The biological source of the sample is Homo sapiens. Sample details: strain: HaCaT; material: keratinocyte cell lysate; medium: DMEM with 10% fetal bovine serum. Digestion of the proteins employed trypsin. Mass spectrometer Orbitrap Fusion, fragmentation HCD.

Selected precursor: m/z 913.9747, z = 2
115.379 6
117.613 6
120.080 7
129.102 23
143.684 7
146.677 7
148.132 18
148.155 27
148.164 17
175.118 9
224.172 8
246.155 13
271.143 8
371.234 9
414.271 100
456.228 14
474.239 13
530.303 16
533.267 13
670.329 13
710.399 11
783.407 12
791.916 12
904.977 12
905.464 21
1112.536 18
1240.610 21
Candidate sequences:
* MLQTLKELEAHSAEAR (99%)
Modified residues: none
Formula: C77H131N23O26S
Monoisotopic mass: 1825.9356 Da
Mass error: -0.4 ppm
Intensity explained: 39%
Bond coverage: 8 of 15
Source protein: Myb-binding protein 1A (MYBBP1A, Q9BQG0)
Location: 576-591
Taxon: Homo sapiens
Measured neutral mass: 1825.935 Da
Order taken from the database: M1-L2, Q3-T4, E7-A10, S12-E14
Annotated peaks:
175.118 → y1 +R
246.155 → y2 +A
533.267 → y5 +SAE
670.329 → y6 +H
1112.536 → y10
1240.610 → y11 +K
791.916 → y14^2 +QTL
474.239 → b4
783.407 → y14-17^2
456.228 → b4-18
904.977 → p-18^2
905.464 → p-17^2